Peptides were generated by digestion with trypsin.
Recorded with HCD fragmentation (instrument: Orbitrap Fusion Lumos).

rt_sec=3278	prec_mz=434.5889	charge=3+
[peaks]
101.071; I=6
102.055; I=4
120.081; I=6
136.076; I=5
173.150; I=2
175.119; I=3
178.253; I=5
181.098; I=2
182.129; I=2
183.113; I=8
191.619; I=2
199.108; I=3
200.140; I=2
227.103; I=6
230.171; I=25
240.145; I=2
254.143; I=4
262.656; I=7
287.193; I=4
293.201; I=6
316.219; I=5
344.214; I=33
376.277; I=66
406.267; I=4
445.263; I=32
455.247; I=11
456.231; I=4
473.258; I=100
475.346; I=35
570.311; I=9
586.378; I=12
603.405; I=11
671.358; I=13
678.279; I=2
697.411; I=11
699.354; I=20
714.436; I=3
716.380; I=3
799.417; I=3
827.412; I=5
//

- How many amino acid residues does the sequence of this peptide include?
  Length: 7 residues.

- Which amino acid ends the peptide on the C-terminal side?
  Lysine, symbol K.

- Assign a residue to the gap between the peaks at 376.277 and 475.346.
  For a gap of 99.069, the match is valine (V), with residue mass 99.068.

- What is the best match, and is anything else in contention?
  (tmt)-NEPEQVK(tmt)
Match confidence: 0.99
Not ruled out: none close

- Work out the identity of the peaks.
  473.258 = b2; 376.277 = y1; 475.346 = y2; 344.214 = b1; 445.263 = a2; 230.171 = cleaved tag; 699.354 = b4; 671.358 = a4; 586.378 = y3-NH3; 455.247 = b2-H2O; 603.405 = y3; 570.311 = b3; 101.071 = immonium Q; 227.103 = internal EP; 827.412 = b5; 316.219 = a1; 102.055 = immonium E; 456.231 = b2-NH3; 199.108 = internal EP-CO; 799.417 = a5; 714.436 = y4-H2O

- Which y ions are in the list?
  y1, y2 and y3.

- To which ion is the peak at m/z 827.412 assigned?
  What appears at m/z 827.412 is b5, namely the first 5 residues (NEPEQ), charge 1+.

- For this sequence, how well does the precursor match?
  Calculation gives m/z 434.5870, hence an error of +4.3 ppm.

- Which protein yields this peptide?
  GMP synthase [glutamine-hydrolyzing] (guaA, B8FNW7), residues 256 to 262.